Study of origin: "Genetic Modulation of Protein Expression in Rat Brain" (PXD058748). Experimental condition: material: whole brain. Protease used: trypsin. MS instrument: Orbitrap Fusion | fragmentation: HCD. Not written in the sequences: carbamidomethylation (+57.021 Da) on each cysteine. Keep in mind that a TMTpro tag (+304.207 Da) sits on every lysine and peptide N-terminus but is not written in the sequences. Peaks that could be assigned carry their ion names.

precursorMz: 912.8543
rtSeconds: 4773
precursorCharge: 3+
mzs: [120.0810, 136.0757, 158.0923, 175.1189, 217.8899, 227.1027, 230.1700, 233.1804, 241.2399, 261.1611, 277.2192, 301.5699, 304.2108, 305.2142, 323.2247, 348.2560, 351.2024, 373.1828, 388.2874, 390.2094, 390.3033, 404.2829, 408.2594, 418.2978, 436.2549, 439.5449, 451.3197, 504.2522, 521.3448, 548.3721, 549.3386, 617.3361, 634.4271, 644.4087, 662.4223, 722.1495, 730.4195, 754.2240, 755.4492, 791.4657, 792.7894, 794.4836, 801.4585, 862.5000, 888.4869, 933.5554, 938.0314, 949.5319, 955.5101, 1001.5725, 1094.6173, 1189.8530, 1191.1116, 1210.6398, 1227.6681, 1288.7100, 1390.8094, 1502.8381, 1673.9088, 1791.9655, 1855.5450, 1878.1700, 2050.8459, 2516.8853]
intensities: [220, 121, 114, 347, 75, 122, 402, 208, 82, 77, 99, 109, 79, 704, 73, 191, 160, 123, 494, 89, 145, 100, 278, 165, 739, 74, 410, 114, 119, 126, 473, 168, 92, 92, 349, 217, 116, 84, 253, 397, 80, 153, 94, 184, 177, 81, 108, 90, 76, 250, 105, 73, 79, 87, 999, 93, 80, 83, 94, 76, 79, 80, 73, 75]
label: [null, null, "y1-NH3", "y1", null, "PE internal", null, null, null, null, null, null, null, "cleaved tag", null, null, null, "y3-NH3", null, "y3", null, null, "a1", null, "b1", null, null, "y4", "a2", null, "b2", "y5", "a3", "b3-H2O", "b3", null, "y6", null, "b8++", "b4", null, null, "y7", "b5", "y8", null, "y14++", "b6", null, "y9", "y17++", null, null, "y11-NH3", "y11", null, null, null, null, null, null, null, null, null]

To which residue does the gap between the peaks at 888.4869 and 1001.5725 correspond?
gap=113.0856; residue=leucine or isoleucine (L/I); residue mass=113.0841

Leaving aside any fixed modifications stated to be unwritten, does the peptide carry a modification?
No modification to report.

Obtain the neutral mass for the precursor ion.
Neutral mass: 2735.541 Da; formula: (m/z − 1.00728) × 3.

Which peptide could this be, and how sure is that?
MLLEASQKPELSALINNTR (prob. 99%)

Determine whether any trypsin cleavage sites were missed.
Missed cleavages: none.

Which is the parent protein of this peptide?
Protein SERAC1 (Serac1, A0ABK0L0E4), residues 514 to 532.

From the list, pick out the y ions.
y1, y3, y4, y5, y6, y7, y8, y9, y11, y14 and y17.

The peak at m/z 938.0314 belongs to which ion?
That's y14++ at m/z 938.0314, in other words the last 14 residues (SQKPELSALINNTR), charge 2+.